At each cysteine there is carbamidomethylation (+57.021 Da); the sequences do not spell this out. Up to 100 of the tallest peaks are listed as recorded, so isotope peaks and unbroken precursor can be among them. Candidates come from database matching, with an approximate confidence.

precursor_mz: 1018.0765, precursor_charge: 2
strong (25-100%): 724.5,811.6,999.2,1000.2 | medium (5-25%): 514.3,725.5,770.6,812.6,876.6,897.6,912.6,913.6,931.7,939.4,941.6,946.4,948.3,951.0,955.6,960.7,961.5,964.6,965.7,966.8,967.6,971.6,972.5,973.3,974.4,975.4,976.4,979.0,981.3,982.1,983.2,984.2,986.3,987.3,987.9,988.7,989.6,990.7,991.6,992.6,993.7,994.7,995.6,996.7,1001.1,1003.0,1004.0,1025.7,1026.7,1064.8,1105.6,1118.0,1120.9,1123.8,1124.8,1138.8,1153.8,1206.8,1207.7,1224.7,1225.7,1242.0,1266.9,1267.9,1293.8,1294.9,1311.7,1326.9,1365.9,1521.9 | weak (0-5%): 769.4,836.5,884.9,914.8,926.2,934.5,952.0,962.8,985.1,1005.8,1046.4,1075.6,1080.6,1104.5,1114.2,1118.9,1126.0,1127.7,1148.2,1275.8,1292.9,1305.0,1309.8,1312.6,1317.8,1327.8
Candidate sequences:
- EGAADILVQLLTSPLPEIR - 90%
Monoisotopic mass: 2034.1361 Da | Precursor mass error: +1.1 ppm | Matched intensity: 27% | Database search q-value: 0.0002 | Source protein: Raptor N-terminal CASPase-like domain-containing protein (CHLRE_08g371957v5, A0A2K3DHD1) | Position in protein: 627-645 | Protein's organism: Chlamydomonas reinhardtii | Neutral mass: 2034.138 Da
Ions assigned: 514.3: y4 | 724.5: y6 | 811.6: y7 | 912.6: y8 | 1025.7: y9 | 1138.8: y10 | 1266.9: y11 | 1365.9: y12 | 769.4: b8 | 897.6: b9 | 1123.8: b11 | 1224.7: b12 | 1521.9: b15 | 1206.8: b12-H2O | 1293.8: b13-H2O | 725.5: y6 iso1 | 812.6: y7 iso1 | 913.6: y8 iso1 | 1124.8: b11 iso1 | 1225.7: b12 iso1 | 1267.9: y11 iso1

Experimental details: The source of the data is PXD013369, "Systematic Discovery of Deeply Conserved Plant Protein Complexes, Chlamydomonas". Species: Chlamydomonas reinhardtii. Native lysis (liquid N2 grinding, freeze-thaw, NP40 buffer, sonication) or CelLytic PN nuclear extraction; SEC (BioSep-SEC-s4000) or mixed-bed ion exchange (PolyWAX-PolyWAX-PolyCAT); trypsin digestion (SP3 or in solution); C18 desalting; 75 min topspeed CID LC-MS/MS on Orbitrap Fusion or Fusion Lumos. Conditions of this sample: run type: fraction series; strain: UTEX 2337 (cell wall-less); material: whole cells; extract: nuclear extract (CelLytic PN kit); method: size exclusion fractionation (BioSep-SEC-s4000), Orbitrap Fusion; fraction: 27. Proteins were subjected to digestion with trypsin. Fragment tolerance: 0.5 m/z.